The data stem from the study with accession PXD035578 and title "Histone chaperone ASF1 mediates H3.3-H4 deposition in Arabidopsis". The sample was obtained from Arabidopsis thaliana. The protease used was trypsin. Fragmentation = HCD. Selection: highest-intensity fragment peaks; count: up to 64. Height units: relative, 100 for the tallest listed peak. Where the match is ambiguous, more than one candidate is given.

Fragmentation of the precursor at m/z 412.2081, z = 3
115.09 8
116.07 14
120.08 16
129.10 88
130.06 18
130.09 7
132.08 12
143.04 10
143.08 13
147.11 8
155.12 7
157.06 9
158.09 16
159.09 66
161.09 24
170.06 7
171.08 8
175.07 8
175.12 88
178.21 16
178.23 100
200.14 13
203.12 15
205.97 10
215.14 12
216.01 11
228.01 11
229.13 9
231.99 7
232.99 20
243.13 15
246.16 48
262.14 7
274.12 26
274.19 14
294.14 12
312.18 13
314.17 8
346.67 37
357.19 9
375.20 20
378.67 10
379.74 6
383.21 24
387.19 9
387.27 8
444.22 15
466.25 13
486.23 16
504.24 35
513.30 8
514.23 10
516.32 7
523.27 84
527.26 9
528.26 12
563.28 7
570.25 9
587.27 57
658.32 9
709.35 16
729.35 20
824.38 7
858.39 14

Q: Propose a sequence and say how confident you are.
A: AKIEAAM[+15.9949]EEAR - very high

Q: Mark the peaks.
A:
m/z 175.12: y1
m/z 246.16: y2
m/z 504.24: y4
m/z 375.20: y3
m/z 729.35: y7-CH4SO
m/z 486.23: y4-H2O
m/z 158.09: y1-NH3
m/z 858.39: y8-CH4SO
m/z 200.14: b2
m/z 229.13: y2-NH3
m/z 357.19: y3-H2O
m/z 658.32: y6-CH4SO
m/z 513.30: b5
m/z 314.17: int. IEA

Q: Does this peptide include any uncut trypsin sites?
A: Yes: after K2 (1 in all).

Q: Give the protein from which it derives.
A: Signal recognition particle subunit SRP68 (At5g61970, A0A654GEA1), residues 247 to 257 (shared; other genes: 1).

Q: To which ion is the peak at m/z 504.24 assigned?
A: m/z 504.24 is assigned as y4, that is, the last 4 residues (EEAR), charge 1+.

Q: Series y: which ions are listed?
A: y1, y2, y3 and y4.